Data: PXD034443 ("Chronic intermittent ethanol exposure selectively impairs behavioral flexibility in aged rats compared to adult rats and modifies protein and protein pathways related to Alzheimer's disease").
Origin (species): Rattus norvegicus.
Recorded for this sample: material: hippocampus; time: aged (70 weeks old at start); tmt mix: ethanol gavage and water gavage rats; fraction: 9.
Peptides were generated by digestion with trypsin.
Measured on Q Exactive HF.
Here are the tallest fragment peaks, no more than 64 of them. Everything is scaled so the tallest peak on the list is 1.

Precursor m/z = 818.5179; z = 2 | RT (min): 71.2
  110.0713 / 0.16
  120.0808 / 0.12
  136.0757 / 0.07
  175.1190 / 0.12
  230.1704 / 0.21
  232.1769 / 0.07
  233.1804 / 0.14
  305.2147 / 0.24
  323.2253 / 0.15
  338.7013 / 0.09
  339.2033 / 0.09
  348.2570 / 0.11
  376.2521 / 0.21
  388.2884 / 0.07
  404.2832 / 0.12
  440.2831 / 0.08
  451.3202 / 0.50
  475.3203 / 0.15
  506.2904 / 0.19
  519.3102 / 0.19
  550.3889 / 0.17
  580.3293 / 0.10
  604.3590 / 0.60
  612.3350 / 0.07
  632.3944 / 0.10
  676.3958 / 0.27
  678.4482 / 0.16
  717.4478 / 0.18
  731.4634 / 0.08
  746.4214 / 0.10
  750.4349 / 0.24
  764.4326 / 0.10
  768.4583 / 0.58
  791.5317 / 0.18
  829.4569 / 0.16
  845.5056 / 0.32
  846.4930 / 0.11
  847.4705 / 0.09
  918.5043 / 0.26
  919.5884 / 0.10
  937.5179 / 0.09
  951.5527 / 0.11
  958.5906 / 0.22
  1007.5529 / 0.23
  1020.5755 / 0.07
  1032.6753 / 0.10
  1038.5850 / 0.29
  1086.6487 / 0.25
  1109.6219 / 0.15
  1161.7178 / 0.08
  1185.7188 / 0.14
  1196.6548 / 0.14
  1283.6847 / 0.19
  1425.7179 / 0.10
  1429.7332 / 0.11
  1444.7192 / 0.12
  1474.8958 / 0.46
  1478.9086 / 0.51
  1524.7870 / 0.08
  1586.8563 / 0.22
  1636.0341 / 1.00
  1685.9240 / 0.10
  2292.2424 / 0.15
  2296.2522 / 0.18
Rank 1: [+304.2071]-AVELQLQVK[+304.2071]
Confidence: 0.99
Runners-up: none
Monoisotopic mass: 1635.0216 Da | Explained intensity: 39% | From protein: RNA polymerase II-associated protein 3 (Rpap3, Q68FQ7) | Precursor neutral mass: 1635.021 Da
Identified fragments: 305.2147 is cleaved tag, 348.2570 is a1, 376.2521 is b1, 451.3202 is y1, 475.3203 is b2, 550.3889 is y2, 604.3590 is b3, 678.4482 is y3, 717.4478 is b4, 791.5317 is y4, 845.5056 is b5, 919.5884 is y5, 958.5906 is b6, 1032.6753 is y6, 1086.6487 is b7, 1161.7178 is y7, 1185.7188 is b8, 1636.0341 is parent